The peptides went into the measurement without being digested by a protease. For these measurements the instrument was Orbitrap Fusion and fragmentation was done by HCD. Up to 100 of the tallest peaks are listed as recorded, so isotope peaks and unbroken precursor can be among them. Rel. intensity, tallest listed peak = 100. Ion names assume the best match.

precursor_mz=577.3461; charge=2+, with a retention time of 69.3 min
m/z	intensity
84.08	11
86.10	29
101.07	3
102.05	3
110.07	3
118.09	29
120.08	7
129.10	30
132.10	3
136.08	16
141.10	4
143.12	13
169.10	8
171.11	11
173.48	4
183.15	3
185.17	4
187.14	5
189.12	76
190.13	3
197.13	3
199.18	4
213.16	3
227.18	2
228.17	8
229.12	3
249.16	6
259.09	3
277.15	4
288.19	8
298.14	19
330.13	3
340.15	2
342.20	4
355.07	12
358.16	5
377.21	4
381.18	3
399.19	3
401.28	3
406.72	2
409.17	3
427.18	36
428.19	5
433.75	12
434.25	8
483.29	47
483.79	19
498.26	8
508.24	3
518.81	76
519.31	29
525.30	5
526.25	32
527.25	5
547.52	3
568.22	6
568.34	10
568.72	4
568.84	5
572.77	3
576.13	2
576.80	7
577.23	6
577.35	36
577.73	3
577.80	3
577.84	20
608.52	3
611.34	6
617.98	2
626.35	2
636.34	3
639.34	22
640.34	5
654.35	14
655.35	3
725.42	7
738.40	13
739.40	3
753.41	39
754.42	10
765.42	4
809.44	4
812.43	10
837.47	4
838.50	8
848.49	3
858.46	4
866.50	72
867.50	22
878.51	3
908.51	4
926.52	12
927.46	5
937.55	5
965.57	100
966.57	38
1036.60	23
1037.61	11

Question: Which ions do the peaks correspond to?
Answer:
ion	m/z
y1	118.09
y2	189.12
y3	288.19
y4	401.28
y9	926.52
b2	228.17
b5	525.30
b6	654.35
b7	753.41
b7²⁺	377.21
b8	866.50
b8²⁺	433.75
b9	965.57
b9²⁺	483.29
b10	1036.60
b10²⁺	518.81
y2-H2O	171.11
y9-H2O	908.51
b6-H2O	636.34
b8-H2O	848.49
a6	626.35
a7	725.42
a8	838.50
prec-H2O²⁺	568.34
prec²⁺	577.35
PA-CO internal	141.10
PA internal	169.10
VL-CO internal	185.17
VP internal	197.13
VL internal	213.16
EV internal	229.12
EE internal	259.09
PAE internal	298.14
AEE internal	330.13
EEV-H2O internal	340.15
EVL internal	342.20
EEV internal	358.16
PAEE internal	427.18
PAEEV internal	526.25
PAEEVL internal	639.34
Imm-K-NH3	84.08
Imm-L/I	86.10
Imm-E	102.05
y2+i	190.13
PAEE internal+i	428.19
b8²⁺+i	434.25
b9²⁺+i	483.79
b10²⁺+i	519.31
PAEEV internal+i	527.25
prec-H2O²⁺+i	568.84
prec²⁺+i	577.84
PAEEVL internal+i	640.34
b6+i	655.35
b7+i	754.42
b8+i	867.50
b9+i	966.57
b10+i	1037.61

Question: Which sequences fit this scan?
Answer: {"KVPAEEVLVAV": 0.99}

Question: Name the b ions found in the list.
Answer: b2, b5, b6, b7, b8, b9 and b10.